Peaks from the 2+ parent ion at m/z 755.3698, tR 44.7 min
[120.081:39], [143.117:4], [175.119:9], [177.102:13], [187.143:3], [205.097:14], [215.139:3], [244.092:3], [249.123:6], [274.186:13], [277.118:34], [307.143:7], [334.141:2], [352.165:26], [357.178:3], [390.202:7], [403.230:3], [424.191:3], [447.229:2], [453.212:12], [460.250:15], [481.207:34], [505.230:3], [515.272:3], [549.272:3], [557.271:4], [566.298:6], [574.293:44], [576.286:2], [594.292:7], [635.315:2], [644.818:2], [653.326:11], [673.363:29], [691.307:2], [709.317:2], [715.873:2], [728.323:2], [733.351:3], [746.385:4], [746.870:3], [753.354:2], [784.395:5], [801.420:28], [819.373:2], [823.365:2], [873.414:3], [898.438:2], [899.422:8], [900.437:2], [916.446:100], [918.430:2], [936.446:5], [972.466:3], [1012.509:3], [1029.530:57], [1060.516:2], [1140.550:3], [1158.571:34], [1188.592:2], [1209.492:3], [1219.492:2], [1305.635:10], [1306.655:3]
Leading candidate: GFFEIDQVNGEVR
P(correct): 99%
Modifications: none
Monoisotopic mass: 1508.7260 Da
Precursor error: -0.6 ppm
Precursor neutral mass: 1508.725 Da
Residues the ladder does not order: G1-F2
Marked peaks: 916.446 [y(8)], 1029.530 [y(9)], 574.293 [y(5)], 120.081 [immonium F], 481.207 [b(4)], 1158.571 [y(10)], 277.118 [int(FE)], 673.363 [y(6)], 801.420 [y(7)], 352.165 [b(3)], 460.250 [y(4)], 205.097 [b(2)], 177.102 [a(2)], 274.186 [y(2)], 453.212 [a(4)], 653.326 [y(11)(2+)], 1305.635 [y(11)], 175.119 [y(1)], 899.422 [y(8)-NH3], 594.292 [b(5)], 390.202 [int(FEI)], 566.298 [a(5)], 249.123 [int(FE-CO)], 784.395 [y(7)-NH3], 936.446 [b(8)], 557.271 [y(5)-NH3], 515.272 [y(9)(2+)], 505.230 [int(FEID)], 1012.509 [y(9)-NH3], 357.178 [int(IDQ)], 403.230 [y(3)], 244.092 [int(DQ)], 898.438 [y(8)-H2O], 709.317 [b(6)], 576.286 [b(5)-H2O], 819.373 [b(7)-H2O], 918.430 [b(8)-H2O], 691.307 [b(6)-H2O]

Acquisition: The sample: run type: standard. For these spectra the fragmentation method was HCD. The sample consists of synthetic peptides.